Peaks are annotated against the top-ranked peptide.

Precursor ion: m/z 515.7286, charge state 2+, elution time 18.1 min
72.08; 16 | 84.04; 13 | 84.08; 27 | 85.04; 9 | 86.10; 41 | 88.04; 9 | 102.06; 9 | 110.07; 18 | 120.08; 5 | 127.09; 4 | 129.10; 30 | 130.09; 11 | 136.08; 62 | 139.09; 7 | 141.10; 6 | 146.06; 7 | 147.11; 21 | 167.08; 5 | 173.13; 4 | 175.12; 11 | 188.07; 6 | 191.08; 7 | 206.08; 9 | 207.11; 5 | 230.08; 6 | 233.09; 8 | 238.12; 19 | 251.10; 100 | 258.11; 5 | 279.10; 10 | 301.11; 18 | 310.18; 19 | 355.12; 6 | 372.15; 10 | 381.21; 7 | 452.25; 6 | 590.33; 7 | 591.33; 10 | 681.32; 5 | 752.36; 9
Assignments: 251.10 a2, 136.08 immonium Y, 129.10 y1-H2O, 84.08 immonium K-NH3, 147.11 y1, 310.18 y2, 301.11 int AND, 130.09 y1-NH3, 279.10 b2, 372.15 int ANDA, 88.04 a1, 752.36 y7, 381.21 y3, 452.25 y4, 230.08 int ND, 681.32 y6, 258.11 int DAA
Call: DYANDAAYK
Match probability: 0.99
Elemental formula: C45H63N11O17 | Monoisotopic mass: 1029.4403 Da | Mass error: +2.2 ppm | Matched intensity: 60% | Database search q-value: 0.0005 | Neutral mass: 1029.443 Da | Order not fixed by the main ion series: D1-Y2, N4-D5

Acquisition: Digest: trypsin. Fragmentation: HCD.